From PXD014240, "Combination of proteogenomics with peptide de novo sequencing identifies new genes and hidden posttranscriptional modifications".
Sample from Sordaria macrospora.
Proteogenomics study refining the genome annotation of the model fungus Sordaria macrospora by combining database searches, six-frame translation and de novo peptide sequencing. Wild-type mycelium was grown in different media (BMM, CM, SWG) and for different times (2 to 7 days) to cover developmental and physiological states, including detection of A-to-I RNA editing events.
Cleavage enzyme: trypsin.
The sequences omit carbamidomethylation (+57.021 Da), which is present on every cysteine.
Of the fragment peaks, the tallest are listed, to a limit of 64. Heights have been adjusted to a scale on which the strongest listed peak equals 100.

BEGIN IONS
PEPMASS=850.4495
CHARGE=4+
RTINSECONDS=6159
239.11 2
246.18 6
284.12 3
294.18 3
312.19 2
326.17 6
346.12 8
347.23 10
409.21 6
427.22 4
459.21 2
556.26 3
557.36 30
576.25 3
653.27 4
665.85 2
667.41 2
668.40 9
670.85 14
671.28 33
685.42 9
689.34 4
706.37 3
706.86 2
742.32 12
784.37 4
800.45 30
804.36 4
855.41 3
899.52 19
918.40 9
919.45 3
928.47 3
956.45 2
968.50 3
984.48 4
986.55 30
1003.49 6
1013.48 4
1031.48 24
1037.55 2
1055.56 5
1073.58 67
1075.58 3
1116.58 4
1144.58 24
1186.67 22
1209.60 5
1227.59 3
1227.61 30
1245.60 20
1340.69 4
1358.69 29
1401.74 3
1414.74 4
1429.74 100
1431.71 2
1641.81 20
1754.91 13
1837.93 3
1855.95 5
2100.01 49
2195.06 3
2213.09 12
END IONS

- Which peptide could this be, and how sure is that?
  HTAEHLN(+0.98)NLITLAPDLTEDLLSSVDQPLTVK [90%]; else HTAEHLNN(+0.98)LITLAPDLTEDLLSSVDQPLTVK [10%]
The fragments leave the site open.

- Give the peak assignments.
  b13 at 1429.74, y10 at 1073.58, b19 at 2100.01, y9 at 986.55, y7 at 800.45, y5 at 557.36, b11-H2O at 1227.61, b12 at 1358.69, b10 at 1144.58, b9 at 1031.48, y11 at 1186.67, b15 at 1641.81, b11 at 1245.60, y8 at 899.52, b12-H2O^2 at 670.85, b16 at 1754.91, b20 at 2213.09, y3 at 347.23, b8 at 918.40, y6-NH3 at 668.40, y6 at 685.42, TED internal at 346.12, PDL internal at 326.17, y2 at 246.18, a9 at 1003.49, b17 at 1855.95, y10-H2O at 1055.56, b7 at 804.36, b18-NH3^2 at 984.48, b9-H2O at 1013.48, b6 at 689.34, a10 at 1116.58, b12-H2O at 1340.69, PDLT internal at 427.22, PLT-H2O internal at 294.18, b13-H2O^2 at 706.37, a13 at 1401.74, b17-H2O at 1837.93, APD internal at 284.12, PDLTE internal at 556.26, b17^2 at 928.47, b5 at 576.25, y6-H2O at 667.41, PLT internal at 312.19, b13-NH3^2 at 706.86, DLTE internal at 459.21

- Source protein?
  F-actin-capping protein subunit beta (SMACR_05175, A0A8S8ZTX3), residues 21 to 51.

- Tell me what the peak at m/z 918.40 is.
  Identity of m/z 918.40: b8 - the first 8 residues (HTAEHLNN), charge 1+.